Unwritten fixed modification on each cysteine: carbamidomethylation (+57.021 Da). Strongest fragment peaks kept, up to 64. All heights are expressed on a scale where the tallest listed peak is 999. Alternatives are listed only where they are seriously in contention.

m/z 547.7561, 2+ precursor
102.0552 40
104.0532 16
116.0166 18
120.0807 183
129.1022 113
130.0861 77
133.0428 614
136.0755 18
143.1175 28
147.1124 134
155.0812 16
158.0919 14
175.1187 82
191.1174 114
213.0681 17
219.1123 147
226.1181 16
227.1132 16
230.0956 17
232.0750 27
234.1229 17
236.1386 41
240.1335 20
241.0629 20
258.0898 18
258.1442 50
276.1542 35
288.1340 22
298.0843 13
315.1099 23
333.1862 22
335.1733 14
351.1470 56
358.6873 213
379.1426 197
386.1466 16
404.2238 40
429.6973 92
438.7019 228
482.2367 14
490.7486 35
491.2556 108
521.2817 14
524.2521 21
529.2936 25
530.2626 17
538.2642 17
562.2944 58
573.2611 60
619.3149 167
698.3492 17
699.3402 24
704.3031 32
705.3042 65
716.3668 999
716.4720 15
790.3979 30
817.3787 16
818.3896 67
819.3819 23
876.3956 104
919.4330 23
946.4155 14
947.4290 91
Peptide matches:
- FACPGASASAR (almost certain, 99%)
PTMs: only the fixed ones | Precursor mass error: +0.2 ppm | Bonds covered: 9 of 10 | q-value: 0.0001 | Source protein: FAD-binding PCMH-type domain-containing protein (AXG93_522s1080, A0A176VUK3) | Order not shown by the fragments: S9-A10
Fragment ions:
| m/z | ion |
|---|---|
| 175.12 | y(1) |
| 333.19 | y(3) |
| 404.22 | y(4) |
| 491.26 | y(5) |
| 562.29 | y(6) |
| 619.31 | y(7) |
| 716.37 | y(8) |
| 358.69 | y(8)++ |
| 876.40 | y(9) |
| 438.70 | y(9)++ |
| 947.43 | y(10) |
| 219.11 | b(2) |
| 379.14 | b(3) |
| 158.09 | y(1)-NH3 |
| 698.35 | y(8)-H2O |
| 699.34 | y(8)-NH3 |
| 429.70 | y(9)-H2O++ |
| 191.12 | a(2) |
| 351.15 | a(3) |
| 155.08 | internal PG |
| 226.12 | internal PGA |
| 230.10 | internal CP-CO |
| 232.08 | internal AC |
| 258.09 | internal CP |
| 315.11 | internal CPG |
| 386.15 | internal ACPG |
| 120.08 | imm. F |
| 133.04 | imm. C(cam) |

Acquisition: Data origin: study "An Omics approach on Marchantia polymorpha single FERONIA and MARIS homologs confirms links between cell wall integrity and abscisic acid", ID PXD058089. This one is from Marchantia polymorpha. Experimental condition: run type: fraction series; material: thallus with rhizoids; pooled conditions: Tak-1, Tak-2, Mpfer-1, Mpmri-1; extract: strong cation exchange fractionation; fraction: SCX fraction 7. Proteins were digested with trypsin. The instrument in this experiment was Q Exactive Plus; ions were fragmented by HCD.